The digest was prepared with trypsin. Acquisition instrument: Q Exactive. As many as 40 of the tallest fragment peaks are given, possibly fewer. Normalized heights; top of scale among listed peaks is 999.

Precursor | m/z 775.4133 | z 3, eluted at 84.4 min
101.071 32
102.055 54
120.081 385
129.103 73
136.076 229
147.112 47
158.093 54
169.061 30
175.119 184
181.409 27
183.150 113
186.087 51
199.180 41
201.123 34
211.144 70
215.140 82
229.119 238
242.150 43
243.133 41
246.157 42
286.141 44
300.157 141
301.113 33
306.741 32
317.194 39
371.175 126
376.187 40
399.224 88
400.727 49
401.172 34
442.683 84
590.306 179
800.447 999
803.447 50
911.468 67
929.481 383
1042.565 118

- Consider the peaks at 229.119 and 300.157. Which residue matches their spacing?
  The spacing of 71.038 matches alanine (A), whose residue mass is 71.037.

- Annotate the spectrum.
  175.119 y1 +R, 246.157 y2 +A, 317.194 y3 +A, 590.306 y5 +C(cam)I, 800.447 y7 +PL, 400.727 y7 2+, 929.481 y8 +E, 1042.565 y9 +I, 229.119 b2 +LD, 300.157 b3 +A, 399.224 b4 +V, 158.093 y1-NH3, 911.468 y8-H2O, 201.123 a2, 183.150 internal PL-CO, 186.087 internal QG, 211.144 internal PL, 215.140 internal EI-CO, 242.150 internal LQ, 243.133 internal EI, 286.141 internal DAV, 301.113 internal QGD, 371.175 internal PLC(cam), 101.071 imm(Q), 102.055 imm(E)

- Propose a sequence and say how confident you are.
  LDAVLQGDLDEIIEPLC(cam)IAAR, 99%

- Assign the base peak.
  The peak at m/z 800.447 is the ion y7, which here means the last 7 residues (PLCIAAR), charge 1+.

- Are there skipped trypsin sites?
  No, none.